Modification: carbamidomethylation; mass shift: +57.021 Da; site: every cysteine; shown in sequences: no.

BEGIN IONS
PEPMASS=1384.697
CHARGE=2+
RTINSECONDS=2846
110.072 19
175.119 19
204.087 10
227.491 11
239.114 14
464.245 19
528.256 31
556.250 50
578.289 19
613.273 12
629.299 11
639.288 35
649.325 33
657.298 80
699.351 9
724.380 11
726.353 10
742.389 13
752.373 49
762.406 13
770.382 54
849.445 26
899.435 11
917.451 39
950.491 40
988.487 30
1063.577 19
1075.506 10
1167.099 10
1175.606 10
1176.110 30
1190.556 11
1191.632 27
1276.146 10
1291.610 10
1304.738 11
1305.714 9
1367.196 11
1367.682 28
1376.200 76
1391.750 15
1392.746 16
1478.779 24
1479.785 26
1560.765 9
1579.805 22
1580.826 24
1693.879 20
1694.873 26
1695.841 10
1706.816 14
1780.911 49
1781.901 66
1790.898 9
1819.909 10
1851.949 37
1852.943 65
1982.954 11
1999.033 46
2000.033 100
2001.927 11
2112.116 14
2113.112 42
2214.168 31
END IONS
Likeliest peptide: FAAEHTIFASNTSSLQITSLANSTTR
Match confidence: 99%
Elemental formula: C119H190N34O42 | Theoretical neutral mass: 2767.3777 Da | Cleavages seen: 18 of 25 | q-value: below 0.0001 | Precursor neutral mass: 2767.379 Da
Labelled peaks:
| m/z | ion |
|---|---|
| 175.119 | y_1 |
| 464.245 | y_4 |
| 578.289 | y_5 |
| 649.325 | y_6 |
| 762.406 | y_7 |
| 849.445 | y_8 |
| 950.491 | y_9 |
| 1063.577 | y_10 |
| 1191.632 | y_11 |
| 1391.750 | y_13 |
| 1478.779 | y_14 |
| 1693.879 | y_16 |
| 1780.911 | y_17 |
| 1851.949 | y_18 |
| 1999.033 | y_19 |
| 2112.116 | y_20 |
| 1175.606 | y_22 2+ |
| 556.250 | b_5 |
| 657.298 | b_6 |
| 770.382 | b_7 |
| 917.451 | b_8 |
| 988.487 | b_9 |
| 1075.506 | b_10 |
| 1167.099 | y_22-NH3 2+ |
| 639.288 | b_6-H2O |
| 752.373 | b_7-H2O |
| 899.435 | b_8-H2O |
| 528.256 | a_5 |
| 629.299 | a_6 |
| 742.389 | a_7 |
| 1376.200 | precursor-NH3 2+ |
| 239.114 | int. HT |
| 110.072 | imm. H |
| 1392.746 | y_13 isotope |
| 1479.785 | y_14 isotope |
| 1694.873 | y_16 isotope |
| 1781.901 | y_17 isotope |
| 1852.943 | y_18 isotope |
| 2000.033 | y_19 isotope |

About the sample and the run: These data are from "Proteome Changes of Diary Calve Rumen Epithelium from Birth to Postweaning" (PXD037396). Sample: Bos taurus. The study follows how the rumen epithelium of dairy calves changes in protein make-up from birth to after weaning. Male Holstein calves were sampled at day 0, 30, 60 and 90 of age, five per age. Their rumen epithelium was profiled by label-free shotgun proteomics. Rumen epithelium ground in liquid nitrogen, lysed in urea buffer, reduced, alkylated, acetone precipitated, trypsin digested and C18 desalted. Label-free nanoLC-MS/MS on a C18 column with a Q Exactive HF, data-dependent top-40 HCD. Enzyme: trypsin. Instrument = Q Exactive HF; fragmentation = HCD.